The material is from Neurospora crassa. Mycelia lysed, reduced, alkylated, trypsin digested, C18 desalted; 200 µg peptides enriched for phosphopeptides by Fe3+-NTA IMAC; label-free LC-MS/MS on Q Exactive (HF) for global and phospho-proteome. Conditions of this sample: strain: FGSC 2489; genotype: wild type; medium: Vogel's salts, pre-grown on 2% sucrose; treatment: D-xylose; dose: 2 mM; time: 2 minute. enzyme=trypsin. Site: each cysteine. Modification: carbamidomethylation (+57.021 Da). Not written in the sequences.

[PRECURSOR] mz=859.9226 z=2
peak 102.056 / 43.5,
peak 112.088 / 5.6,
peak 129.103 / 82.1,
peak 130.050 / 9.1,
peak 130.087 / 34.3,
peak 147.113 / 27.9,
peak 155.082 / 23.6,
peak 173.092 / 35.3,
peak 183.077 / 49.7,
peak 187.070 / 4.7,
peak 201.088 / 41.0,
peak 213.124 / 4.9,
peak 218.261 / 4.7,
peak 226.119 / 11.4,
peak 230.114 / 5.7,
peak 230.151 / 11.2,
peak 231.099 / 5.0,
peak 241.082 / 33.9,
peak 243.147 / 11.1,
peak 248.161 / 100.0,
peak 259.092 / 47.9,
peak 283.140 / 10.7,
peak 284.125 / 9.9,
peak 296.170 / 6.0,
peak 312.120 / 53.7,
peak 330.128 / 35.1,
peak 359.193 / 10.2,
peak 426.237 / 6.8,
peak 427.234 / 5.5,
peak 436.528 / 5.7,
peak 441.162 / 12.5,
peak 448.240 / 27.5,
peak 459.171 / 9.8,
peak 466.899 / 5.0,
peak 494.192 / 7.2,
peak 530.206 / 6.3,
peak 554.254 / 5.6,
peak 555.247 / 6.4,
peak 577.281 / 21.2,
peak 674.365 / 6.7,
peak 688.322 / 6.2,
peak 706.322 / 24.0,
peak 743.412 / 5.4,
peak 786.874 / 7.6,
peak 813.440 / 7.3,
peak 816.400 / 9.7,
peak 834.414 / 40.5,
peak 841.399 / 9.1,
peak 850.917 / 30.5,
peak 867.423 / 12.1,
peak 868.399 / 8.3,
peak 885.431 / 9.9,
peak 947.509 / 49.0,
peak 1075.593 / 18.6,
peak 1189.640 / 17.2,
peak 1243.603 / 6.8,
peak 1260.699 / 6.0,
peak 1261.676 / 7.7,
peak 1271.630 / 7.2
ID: EAEEANKLKEEAETK
Estimated probability: 99%
Chemical formula: C71H119N19O30
Calculated mass: 1717.8370 Da
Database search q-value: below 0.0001
Protein: calcium/calmodulin-dependent protein kinase (camk-1, V5IQT6)
Residues: 393-407
Species: Neurospora crassa
Neutral mass: 1717.831 Da
Peak labels:
m/z 102.056: a1+
m/z 129.103: y1-H2O+
m/z 130.087: y1-NH3+
m/z 147.113: y1+
m/z 173.092: a2+
m/z 183.077: b2-H2O+
m/z 201.088: b2+
m/z 230.151: y2-H2O+
m/z 231.099: ET internal
m/z 241.082: EE-H2O internal
m/z 243.147: NK internal
m/z 248.161: y2+
m/z 259.092: EE internal
m/z 312.120: b3-H2O+
m/z 330.128: b3+
m/z 359.193: y3-H2O+
m/z 441.162: b4-H2O+
m/z 448.240: y4+
m/z 459.171: b4+
m/z 530.206: b5+
m/z 577.281: y5+
m/z 688.322: y6-H2O+
m/z 706.322: y6+
m/z 786.874: b14++
m/z 816.400: y7-H2O+
m/z 834.414: y7+
m/z 850.917: prec-H2O++
m/z 867.423: b8-H2O+
m/z 868.399: b8-NH3+
m/z 885.431: b8+
m/z 947.509: y8+
m/z 1075.593: y9+
m/z 1189.640: y10+
m/z 1260.699: y11+
m/z 1271.630: b11+